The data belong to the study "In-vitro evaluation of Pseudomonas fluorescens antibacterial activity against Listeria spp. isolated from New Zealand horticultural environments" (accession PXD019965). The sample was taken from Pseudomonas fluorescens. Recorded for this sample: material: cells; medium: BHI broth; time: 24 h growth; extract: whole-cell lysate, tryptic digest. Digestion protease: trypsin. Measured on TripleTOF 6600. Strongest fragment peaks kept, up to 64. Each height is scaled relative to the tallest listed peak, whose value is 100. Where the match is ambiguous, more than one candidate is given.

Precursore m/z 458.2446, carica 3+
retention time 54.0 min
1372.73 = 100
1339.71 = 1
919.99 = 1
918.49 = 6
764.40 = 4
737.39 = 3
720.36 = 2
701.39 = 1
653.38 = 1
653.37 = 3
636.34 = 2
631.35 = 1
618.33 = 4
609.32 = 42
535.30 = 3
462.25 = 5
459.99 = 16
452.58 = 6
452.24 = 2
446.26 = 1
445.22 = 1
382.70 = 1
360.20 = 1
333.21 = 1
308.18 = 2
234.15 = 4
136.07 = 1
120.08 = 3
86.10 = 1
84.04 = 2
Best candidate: AVHINTQFEVSK, high
Share of listed intensity explained: 40% | Neutral mass: 1371.712 Da | Residues the ladder does not order: A1-H3, I4-N5, S11-K12
Fragment matches:
- 84.04: imm. E-H2O
- 86.10: imm. L/I
- 120.08: imm. F
- 234.15: y_2
- 308.18: b_3
- 333.21: y_3
- 382.70: b_7++
- 445.22: y_4-NH3
- 452.24: prec-H2O+++
- 452.58: prec-NH3+++
- 462.25: y_4
- 535.30: b_5
- 609.32: y_5
- 618.33: b_6-H2O
- 636.34: b_6
- 720.36: y_6-NH3
- 737.39: y_6
- 764.40: b_7